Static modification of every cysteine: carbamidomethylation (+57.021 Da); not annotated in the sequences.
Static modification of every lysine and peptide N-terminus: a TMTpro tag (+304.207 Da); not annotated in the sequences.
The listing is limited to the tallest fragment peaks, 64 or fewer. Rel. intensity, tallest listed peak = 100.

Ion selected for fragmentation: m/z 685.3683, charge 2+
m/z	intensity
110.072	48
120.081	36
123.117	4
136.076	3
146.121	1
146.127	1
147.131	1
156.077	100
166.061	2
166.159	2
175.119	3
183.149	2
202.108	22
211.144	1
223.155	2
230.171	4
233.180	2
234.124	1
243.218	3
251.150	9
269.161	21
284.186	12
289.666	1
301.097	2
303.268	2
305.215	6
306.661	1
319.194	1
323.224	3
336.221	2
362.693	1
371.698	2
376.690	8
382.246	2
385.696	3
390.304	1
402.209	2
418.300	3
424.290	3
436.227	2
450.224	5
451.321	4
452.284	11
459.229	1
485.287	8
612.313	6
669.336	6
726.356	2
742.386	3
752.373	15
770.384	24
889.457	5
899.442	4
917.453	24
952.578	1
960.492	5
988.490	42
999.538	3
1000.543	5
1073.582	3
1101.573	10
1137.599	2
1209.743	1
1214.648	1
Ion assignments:
y1 +H	156.077
y2 +L	269.161
y3 +I	382.246
b1 +F	452.284
b2 +C	612.313
b3 +G	669.336
b4 +T	770.384
b5 +F	917.453
b6 +A	988.490
b7 +I	1101.573
b8 +L	1214.648
y2-H2O	251.150
b4-H2O	752.373
b5-H2O	899.442
a1	424.290
a4	742.386
a5	889.457
a6	960.492
a7	1073.582
imm(H)	110.072
imm(F)	120.081
whole tag	305.215
Interpretation: FCGTFAILH, 0.99
Calculated monoisotopic mass: 1368.7185 Da; Intensity explained: 74%; Bonds covered: 8 of 8; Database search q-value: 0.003; Taxon: Homo sapiens; Measured neutral mass: 1368.722 Da; Order not fixed by the main ion series: none

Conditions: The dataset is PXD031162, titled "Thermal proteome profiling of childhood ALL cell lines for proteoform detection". Sample source (organism): Homo sapiens. The sample: material: cells; health: childhood B cell precursor acute lymphoblastic leukemia; extract: soluble protein after heat treatment; fraction: 55. Digestion of the proteins employed trypsin. These are HCD spectra acquired on Q Exactive HF.